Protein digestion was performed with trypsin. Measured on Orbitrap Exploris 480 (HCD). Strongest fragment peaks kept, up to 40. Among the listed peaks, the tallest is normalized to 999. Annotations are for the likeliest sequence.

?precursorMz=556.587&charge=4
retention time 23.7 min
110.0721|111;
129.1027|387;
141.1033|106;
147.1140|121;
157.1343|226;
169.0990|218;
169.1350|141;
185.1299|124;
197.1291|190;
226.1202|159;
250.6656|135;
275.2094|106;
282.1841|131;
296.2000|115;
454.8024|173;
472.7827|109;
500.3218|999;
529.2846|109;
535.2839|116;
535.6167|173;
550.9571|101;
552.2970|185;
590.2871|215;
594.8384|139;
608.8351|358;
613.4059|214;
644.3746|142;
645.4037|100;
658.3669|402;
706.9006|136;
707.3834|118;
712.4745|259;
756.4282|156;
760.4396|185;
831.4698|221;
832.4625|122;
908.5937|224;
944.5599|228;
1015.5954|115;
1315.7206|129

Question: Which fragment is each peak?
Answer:
y1 +K	147.11
y2 +K	275.21
y4 +PQ	500.32
y4^2	250.67
y5 +I	613.41
y6 +V	712.47
y8 +PV	908.59
y8^2	454.80
b2 +AI	185.13
b10^2	552.30
b11^2 +I	608.84
b12 +V	1315.72
b12^2	658.37
b13^2 +P	706.90
b14^2 +V	756.43
y1-18	129.10
b3-17	296.20
a2	157.13
internal VP-28	169.14
internal VP	197.13
internal PQ	226.12

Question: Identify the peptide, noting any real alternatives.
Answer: {"AIKEGKFAEEIVPVVIPQKK": "99%"}

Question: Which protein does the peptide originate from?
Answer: Acetyl-CoA acetyltransferase (DEACI_1120, A0A8S0XVR6), residues 189 to 208.

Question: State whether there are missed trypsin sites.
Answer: 3, C-terminal to K3, K6 and K19.

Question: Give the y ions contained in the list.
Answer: y1, y2, y4, y5, y6 and y8.

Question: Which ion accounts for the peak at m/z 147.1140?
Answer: m/z 147.1140, ion y1, the last residue (K), charge 1+.